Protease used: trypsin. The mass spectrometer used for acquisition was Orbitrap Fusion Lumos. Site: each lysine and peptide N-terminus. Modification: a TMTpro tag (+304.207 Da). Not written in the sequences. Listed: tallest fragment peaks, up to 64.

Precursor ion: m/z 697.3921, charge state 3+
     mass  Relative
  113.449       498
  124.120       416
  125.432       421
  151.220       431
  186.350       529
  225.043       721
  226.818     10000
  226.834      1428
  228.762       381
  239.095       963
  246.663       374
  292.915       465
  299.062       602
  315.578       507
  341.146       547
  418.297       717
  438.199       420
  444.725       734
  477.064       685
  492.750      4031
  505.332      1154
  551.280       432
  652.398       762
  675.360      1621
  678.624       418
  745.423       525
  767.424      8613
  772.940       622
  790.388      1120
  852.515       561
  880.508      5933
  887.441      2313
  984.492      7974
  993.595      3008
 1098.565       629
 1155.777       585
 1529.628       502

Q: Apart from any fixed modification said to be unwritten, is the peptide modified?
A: None to report.

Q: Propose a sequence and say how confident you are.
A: LSFDILIPPDQIMGAR, 99%

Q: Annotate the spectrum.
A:
  675.360 y6
  790.388 y7
  887.441 y8
  984.492 y9
  492.750 y9++
  418.297 b1
  505.332 b2
  652.398 b3
  767.424 b4
  880.508 b5
  993.595 b6
  852.515 a5
  341.146 int(PDQ)
  438.199 int(PPDQ)
  551.280 int(PPDQI)